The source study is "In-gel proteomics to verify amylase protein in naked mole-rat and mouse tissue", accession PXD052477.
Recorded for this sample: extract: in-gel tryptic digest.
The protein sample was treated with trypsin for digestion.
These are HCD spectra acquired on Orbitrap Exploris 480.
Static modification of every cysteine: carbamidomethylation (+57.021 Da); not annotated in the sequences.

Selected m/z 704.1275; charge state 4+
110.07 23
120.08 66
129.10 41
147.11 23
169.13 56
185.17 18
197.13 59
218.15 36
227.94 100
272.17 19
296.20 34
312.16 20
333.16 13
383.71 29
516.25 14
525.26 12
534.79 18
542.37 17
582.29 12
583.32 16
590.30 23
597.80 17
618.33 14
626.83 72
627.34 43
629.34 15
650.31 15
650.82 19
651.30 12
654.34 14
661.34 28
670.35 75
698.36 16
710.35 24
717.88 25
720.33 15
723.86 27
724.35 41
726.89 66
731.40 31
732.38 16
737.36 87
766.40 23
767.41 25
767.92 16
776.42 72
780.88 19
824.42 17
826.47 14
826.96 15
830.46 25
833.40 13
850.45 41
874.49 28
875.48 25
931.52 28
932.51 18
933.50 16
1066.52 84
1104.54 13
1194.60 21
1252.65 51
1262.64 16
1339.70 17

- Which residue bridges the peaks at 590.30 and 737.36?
  Gap of 147.06 observed, consistent with residue mass 147.07 for phenylalanine (F).

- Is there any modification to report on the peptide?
  No, there is none to report.

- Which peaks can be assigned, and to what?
  737.36 (b6) | 1066.52 (b9) | 670.35 (y13++) | 776.42 (y15++) | 626.83 (y12++) | 120.08 (immonium F) | 726.89 (y14++) | 197.13 (int(PV)) | 169.13 (int(PV-CO)) | 1252.65 (y12) | 129.10 (y1-H2O) | 850.45 (b7) | 218.15 (y2) | 296.20 (int(PVV)) | 731.40 (y7) | 931.52 (y9) | 874.49 (y17++) | 661.34 (y13-H2O++) | 717.88 (y14-H2O++) | 767.41 (y15-H2O++) | 830.46 (y8) | 110.07 (immonium H) | 590.30 (b5) | 147.11 (y1) | 312.16 (int(DPV)) | 534.79 (y10++) | 1339.70 (y13) | 583.32 (y17+++) | 767.92 (y15-NH3++) | 1262.64 (b11) | 933.50 (b8-H2O) | 720.33 (b6-NH3) | 516.25 (b4-NH3) | 618.33 (y12-NH3++) | 333.16 (int(QGF)) | 525.26 (b9-NH3++) | 582.29 (b10++)

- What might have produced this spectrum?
  KFEQGFITDPVVLSPSHTVGDVLEAK (very strong)

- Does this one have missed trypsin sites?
  1 (after K1).

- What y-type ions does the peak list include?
  y1, y2, y7, y8, y9, y10, y12, y13, y14, y15 and y17.

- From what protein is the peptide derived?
  Inosine-5'-monophosphate dehydrogenase 1 (Impdh1, P50096, Mus musculus), residues 109 to 134; the same sequence is also encoded elsewhere (other genes: 2).